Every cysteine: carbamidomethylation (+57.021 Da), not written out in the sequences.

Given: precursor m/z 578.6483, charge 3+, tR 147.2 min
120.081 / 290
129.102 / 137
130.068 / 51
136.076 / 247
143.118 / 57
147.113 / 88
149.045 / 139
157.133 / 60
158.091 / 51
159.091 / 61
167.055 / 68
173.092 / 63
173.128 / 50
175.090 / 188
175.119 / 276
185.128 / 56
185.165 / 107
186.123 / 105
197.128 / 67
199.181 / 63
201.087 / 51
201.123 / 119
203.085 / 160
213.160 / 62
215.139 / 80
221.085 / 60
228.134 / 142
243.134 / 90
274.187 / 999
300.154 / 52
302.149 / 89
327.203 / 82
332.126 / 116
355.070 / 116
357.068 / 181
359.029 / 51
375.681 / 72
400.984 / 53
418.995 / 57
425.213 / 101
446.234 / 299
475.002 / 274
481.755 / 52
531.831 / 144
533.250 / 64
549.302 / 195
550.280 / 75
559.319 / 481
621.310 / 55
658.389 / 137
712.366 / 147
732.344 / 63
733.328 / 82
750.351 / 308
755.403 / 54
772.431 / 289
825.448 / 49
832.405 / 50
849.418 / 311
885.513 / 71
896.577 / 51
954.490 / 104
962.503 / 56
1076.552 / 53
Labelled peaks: 175.119 [y(1)] | 274.187 [y(2)] | 446.234 [y(4)] | 559.319 [y(5)] | 658.389 [y(6)] | 772.431 [y(7)] | 885.513 [y(8)] | 621.310 [b(6)] | 750.351 [b(7)] | 375.681 [b(7)++] | 849.418 [b(8)] | 425.213 [b(8)++] | 962.503 [b(9)] | 481.755 [b(9)++] | 1076.552 [b(10)] | 158.091 [y(1)-NH3] | 755.403 [y(7)-NH3] | 533.250 [b(5)-NH3] | 732.344 [b(7)-H2O] | 733.328 [b(7)-NH3] | 173.092 [internal-AE-CO] | 185.165 [internal-VL-CO] | 201.087 [internal-AE] | 213.160 [internal-VL] | 228.134 [internal-LN] | 300.154 [internal-VAE] | 327.203 [internal-VLN]
Top hit: QAHNVAEVLNVIGDVR
How sure: 99%
Elemental formula: C74H124N24O24; Theoretical neutral mass: 1732.9220 Da; Measured neutral mass: 1732.923 Da; Residues whose order the peaks leave open: Q1-A6, G13-D14

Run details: Species: Phormidium sp. OSCR. Stable isotope probing with 13C-bicarbonate combined with metaproteomics was used to follow carbon transfer from the cyanobacterium Candidatus Phormidium alkaliphilum to heterotrophic members of an alkaliphilic soda-lake consortium. Cultures from a stirred photobioreactor received 2% 13C bicarbonate under a 16:8 h light:dark cycle. Samples were taken initially and at the end of each day and night over two days. Conditions of this sample: material: cell pellet; treatment: 13C-bicarbonate (2% 13C); setting: stirred photobioreactor, 16:8 h light:dark. Proteins were cut into peptides with trypsin. Acquisition details: instrument Q Exactive, fragmentation HCD.